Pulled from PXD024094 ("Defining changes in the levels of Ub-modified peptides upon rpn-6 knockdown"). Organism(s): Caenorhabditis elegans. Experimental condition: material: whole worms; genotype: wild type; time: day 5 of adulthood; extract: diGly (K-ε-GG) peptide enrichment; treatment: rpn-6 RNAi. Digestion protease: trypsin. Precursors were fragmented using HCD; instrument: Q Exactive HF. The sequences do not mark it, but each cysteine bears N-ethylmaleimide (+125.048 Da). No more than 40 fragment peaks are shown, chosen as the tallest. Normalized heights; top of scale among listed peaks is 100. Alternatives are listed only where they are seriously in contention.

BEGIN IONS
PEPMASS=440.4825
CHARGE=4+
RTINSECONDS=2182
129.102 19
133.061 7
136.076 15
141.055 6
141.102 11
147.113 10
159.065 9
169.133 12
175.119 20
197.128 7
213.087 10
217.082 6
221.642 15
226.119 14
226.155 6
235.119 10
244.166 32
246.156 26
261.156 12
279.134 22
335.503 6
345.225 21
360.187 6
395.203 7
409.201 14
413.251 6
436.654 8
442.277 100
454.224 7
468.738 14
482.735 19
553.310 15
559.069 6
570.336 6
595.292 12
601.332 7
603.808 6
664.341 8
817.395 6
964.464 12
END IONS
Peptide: PDGK[GG]APHFPQQPVAR
Probability: 99%
Error: +2.7 ppm; Share of listed intensity explained: 57%; Bond coverage: 8 of 14; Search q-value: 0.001; Protein match: Disorganized muscle protein 1 (dim-1, Q18066); Position in protein: 318-332; Protein's organism: Caenorhabditis elegans; Neutral mass: 1757.901 Da; Order not shown by the fragments: P1-D2, G3-H7, P9-Q10
Peak identities: y4 = 442.277 | y2 = 246.156 | y3 = 345.225 | y1 = 175.119 | b8^2 = 482.735 | y4^2 = 221.642 | y5-NH3 = 553.310 | b7^2 = 409.201 | PQ internal = 226.119 | b10^2 = 595.292 | b8 = 964.464 | PV-CO internal = 169.133 | PH internal = 235.119 | b2 = 213.087 | PV internal = 197.128 | y5 = 570.336 | b7 = 817.395